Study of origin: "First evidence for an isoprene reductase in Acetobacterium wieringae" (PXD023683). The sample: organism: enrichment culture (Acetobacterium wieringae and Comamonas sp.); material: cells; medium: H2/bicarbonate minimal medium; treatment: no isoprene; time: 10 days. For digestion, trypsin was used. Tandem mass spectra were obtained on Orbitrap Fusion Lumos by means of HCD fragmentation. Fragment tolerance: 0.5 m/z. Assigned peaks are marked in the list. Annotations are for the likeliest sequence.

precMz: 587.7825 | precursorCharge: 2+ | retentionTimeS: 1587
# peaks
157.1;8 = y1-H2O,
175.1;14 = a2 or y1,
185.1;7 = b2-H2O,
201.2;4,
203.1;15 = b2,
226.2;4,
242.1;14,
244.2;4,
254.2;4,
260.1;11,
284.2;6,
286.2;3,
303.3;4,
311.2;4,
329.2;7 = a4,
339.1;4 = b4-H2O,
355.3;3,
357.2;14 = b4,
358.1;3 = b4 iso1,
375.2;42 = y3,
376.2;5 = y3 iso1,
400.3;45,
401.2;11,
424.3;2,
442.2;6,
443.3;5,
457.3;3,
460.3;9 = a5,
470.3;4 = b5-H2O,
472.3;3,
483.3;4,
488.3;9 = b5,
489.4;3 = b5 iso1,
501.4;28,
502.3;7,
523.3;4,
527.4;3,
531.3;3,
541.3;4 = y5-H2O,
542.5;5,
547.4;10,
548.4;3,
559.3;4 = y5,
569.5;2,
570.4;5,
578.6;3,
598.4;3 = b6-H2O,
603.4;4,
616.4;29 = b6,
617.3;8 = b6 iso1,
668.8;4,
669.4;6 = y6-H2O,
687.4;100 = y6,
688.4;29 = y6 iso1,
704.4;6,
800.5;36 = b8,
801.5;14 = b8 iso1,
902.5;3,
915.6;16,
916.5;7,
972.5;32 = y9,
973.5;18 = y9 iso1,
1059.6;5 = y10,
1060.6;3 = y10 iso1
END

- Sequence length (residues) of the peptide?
  Its length is 11 residues.

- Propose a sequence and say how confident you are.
  DSPGMQIAEAR
Certainty: strong
Other contenders: DSGPMQIAEAR (very weak)
The order of two neighbouring residues is in doubt.

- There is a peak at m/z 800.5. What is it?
  That peak, m/z 800.5, is b8: the first 8 residues (DSPGMQIA), charge 1+.

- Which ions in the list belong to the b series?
  b2, b4, b5, b6 and b8.

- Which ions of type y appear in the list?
  y3, y5, y6, y9 and y10.

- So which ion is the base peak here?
  m/z 687.4 corresponds to y6, i.e. the last 6 residues (QIAEAR), charge 1+.